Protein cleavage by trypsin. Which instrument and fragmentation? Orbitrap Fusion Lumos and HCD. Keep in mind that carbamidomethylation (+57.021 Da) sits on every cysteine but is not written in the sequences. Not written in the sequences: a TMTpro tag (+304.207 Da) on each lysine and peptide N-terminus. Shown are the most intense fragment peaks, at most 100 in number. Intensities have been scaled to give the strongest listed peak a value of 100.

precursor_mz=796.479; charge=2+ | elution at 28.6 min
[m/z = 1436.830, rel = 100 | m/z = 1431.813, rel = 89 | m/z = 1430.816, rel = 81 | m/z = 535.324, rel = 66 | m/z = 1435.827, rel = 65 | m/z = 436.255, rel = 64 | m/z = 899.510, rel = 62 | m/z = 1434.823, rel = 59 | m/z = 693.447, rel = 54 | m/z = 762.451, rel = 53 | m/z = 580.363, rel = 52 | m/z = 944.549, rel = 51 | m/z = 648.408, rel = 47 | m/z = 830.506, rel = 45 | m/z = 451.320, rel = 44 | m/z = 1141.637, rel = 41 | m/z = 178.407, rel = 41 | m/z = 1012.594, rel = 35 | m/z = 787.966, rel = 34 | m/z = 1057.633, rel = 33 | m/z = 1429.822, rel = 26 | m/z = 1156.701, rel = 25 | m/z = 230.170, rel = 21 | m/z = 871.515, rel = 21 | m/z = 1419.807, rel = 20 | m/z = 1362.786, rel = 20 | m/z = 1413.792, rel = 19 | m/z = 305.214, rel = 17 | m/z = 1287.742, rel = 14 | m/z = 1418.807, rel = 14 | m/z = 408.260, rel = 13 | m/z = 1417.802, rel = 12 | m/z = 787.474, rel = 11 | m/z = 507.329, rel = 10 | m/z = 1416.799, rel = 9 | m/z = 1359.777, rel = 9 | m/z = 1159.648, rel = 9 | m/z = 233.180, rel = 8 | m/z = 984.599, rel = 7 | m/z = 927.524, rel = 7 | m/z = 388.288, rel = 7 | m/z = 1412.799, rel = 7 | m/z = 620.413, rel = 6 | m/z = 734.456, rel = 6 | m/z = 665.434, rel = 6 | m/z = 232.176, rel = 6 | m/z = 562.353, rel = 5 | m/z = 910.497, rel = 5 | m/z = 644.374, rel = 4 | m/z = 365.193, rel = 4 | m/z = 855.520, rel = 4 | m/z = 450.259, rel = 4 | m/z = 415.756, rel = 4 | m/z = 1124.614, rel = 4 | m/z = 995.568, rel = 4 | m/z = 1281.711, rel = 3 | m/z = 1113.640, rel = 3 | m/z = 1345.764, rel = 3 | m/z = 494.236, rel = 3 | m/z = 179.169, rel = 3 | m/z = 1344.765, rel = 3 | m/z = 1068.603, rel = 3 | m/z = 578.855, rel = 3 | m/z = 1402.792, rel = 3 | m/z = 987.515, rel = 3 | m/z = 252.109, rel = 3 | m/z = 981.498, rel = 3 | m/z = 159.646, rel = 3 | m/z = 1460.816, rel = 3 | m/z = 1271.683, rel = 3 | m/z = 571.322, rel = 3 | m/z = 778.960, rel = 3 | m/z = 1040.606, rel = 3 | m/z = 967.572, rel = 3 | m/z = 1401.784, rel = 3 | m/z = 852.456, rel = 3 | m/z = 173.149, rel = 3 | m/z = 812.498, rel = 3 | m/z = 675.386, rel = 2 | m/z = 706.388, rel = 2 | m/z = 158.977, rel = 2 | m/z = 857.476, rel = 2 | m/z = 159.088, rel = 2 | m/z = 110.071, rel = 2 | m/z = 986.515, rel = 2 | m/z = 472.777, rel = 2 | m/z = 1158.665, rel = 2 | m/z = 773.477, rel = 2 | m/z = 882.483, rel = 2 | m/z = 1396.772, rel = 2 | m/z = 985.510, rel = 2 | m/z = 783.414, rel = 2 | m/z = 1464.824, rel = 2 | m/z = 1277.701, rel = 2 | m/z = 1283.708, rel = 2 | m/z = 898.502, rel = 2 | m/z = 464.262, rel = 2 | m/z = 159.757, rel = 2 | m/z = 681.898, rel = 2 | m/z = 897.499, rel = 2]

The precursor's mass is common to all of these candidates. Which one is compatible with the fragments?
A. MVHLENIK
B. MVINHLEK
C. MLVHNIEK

MVINHLEK, choice B. Number of matched b and y ions: 8 for A, 19 for B and 14 for C.

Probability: 99%
Identified fragments:
451.320: y1
580.363: y2
693.447: y3
830.506: y4
415.756: y4++
944.549: y5
472.777: y5++
1057.633: y6
1156.701: y7
578.855: y7++
436.255: b1
535.324: b2
648.408: b3
762.451: b4
899.510: b5
450.259: b5++
1012.594: b6
1141.637: b7
571.322: b7++
562.353: y2-H2O
812.498: y4-H2O
927.524: y5-NH3
464.262: y5-NH3++
1040.606: y6-NH3
882.483: b5-NH3
995.568: b6-NH3
1124.614: b7-NH3
408.260: a1
507.329: a2
620.413: a3
734.456: a4
871.515: a5
984.599: a6
1113.640: a7
787.474: prec-H2O++
787.966: prec-NH3++
252.109: internal-NH
365.193: internal-INH
494.236: internal-NHLE
110.071: imm H
305.214: tag ion